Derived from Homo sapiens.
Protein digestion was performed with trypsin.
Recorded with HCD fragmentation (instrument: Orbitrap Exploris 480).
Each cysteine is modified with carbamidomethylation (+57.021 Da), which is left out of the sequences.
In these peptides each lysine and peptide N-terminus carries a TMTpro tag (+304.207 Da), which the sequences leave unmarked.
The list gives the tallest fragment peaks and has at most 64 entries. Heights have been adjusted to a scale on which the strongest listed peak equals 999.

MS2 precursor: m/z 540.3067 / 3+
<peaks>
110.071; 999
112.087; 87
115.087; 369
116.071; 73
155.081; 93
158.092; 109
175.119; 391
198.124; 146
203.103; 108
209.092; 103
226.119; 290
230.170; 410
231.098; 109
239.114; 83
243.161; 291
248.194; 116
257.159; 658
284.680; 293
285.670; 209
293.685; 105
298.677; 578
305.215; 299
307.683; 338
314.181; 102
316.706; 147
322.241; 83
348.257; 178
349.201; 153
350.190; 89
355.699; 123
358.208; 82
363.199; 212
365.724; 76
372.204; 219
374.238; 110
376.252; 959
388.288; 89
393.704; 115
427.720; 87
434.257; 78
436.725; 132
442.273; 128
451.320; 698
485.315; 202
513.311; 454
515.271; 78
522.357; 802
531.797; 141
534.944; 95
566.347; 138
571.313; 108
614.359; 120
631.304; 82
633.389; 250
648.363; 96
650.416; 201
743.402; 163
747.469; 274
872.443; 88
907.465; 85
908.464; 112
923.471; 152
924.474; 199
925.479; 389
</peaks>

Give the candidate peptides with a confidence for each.
AHTEEPQAK [99%]

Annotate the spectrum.
451.320 y1 | 522.357 y2 | 650.416 y3 | 747.469 y4 | 374.238 y4²⁺ | 376.252 b1 | 513.311 b2 | 257.159 b2²⁺ | 614.359 b3 | 307.683 b3²⁺ | 743.402 b4 | 372.204 b4²⁺ | 872.443 b5 | 436.725 b5²⁺ | 633.389 y3-NH3 | 365.724 y4-NH3²⁺ | 298.677 b3-H2O²⁺ | 363.199 b4-H2O²⁺ | 427.720 b5-H2O²⁺ | 348.257 a1 | 485.315 a2 | 198.124 PQ-CO internal | 203.103 TE-CO internal | 226.119 PQ internal | 231.098 TE internal | 239.114 HT internal | 110.071 H immonium | 305.215 cleaved tag

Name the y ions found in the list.
y1, y2, y3 and y4.

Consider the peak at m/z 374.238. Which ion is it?
The m/z 374.238 peak is y4²⁺, meaning the last 4 residues (PQAK), charge 2+.

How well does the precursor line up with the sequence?
Expected m/z 540.3063; deviation +0.7 ppm.

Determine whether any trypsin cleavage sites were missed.
No.